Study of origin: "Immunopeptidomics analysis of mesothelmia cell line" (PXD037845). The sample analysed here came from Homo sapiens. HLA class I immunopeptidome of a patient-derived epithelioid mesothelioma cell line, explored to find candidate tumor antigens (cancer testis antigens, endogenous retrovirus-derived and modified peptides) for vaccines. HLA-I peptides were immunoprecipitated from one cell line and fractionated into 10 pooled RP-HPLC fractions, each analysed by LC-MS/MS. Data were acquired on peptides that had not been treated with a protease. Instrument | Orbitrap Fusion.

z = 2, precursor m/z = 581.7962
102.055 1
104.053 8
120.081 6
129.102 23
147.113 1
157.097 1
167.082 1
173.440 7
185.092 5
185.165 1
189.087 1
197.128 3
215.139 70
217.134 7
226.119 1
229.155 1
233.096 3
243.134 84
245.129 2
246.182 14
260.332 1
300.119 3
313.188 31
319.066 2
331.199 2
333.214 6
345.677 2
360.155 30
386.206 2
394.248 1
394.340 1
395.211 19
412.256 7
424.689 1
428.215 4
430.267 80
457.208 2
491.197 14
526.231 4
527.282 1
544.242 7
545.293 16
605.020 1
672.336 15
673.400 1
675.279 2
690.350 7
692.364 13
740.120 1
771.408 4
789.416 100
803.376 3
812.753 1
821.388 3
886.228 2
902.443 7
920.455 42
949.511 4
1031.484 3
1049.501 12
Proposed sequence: IEMPFDPSKV
Probability: 0.99
Molecular formula: C53H83N11O16S
Error: +3.3 ppm
Share of listed intensity explained: 88%
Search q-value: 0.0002
Protein: Filamin-B (FLNB, O75369)
Location: 1127-1136
Protein's organism: Homo sapiens
Precursor neutral mass: 1161.578 Da
Matched peaks: y7 = 789.416; b2 = 243.134; y4 = 430.267; a2 = 215.139; y8 = 920.455; internal-PSK = 313.188; internal-PFD = 360.155; y7++ = 395.211; y5 = 545.293; internal-PFDPSK = 672.336; internal-MPFD = 491.197; y2 = 246.182; y6 = 692.364; y9 = 1049.501; imm(M) = 104.053; y4-H2O = 412.256; y8-H2O = 902.443; internal-PFDPS = 544.242; internal-PF-CO = 217.134; y3 = 333.214; imm(F) = 120.081; internal-PS = 185.092; y7-H2O = 771.408; internal-DPSK = 428.215; internal-DPS = 300.119; y9-H2O = 1031.484; internal-PF = 245.129; y7-H2O++ = 386.206; internal-PFDP = 457.208; y5-H2O = 527.282; internal-PS-CO = 157.097; imm(E) = 102.055; y2-NH3 = 229.155; internal-PS-H2O = 167.082